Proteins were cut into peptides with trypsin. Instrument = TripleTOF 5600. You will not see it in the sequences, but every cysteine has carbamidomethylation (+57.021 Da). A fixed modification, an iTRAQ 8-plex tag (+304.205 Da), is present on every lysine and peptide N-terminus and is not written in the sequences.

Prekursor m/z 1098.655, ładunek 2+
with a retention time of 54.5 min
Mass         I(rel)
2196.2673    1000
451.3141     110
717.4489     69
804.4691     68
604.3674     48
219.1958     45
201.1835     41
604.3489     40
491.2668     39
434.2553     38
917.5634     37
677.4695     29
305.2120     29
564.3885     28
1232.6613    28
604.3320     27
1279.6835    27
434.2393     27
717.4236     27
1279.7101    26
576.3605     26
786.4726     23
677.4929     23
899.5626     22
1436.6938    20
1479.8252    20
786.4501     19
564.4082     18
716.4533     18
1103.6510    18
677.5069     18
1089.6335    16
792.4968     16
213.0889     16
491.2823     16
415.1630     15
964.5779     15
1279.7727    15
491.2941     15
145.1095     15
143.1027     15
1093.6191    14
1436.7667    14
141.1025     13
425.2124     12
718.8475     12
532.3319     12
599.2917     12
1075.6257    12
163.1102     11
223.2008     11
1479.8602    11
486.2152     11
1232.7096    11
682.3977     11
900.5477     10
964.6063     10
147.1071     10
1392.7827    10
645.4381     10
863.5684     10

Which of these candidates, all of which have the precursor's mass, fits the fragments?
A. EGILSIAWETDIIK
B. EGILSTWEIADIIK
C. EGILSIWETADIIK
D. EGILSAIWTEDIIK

C, sequence EGILSIWETADIIK. b and y ion matches: 12 for A, 10 for B, 16 for C and 10 for D.

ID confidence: very high
Fragment assignments:
  305.2120 tag ion
  434.2553 b1
  451.3141 y1
  491.2823 b2
  564.4082 y2
  576.3605 a3
  604.3674 b3
  677.4929 y3
  717.4489 b4
  786.4726 b5-18
  804.4691 b5
  899.5626 b6-18
  917.5634 b6
  964.6063 y6
  1075.6257 y7-18
  1089.6335 prec-18^2+
  1093.6191 y7
  1103.6510 b7
  1232.6613 b8
  1279.7101 y8
  1392.7827 y9
  1479.8252 y10
  2196.2673 prec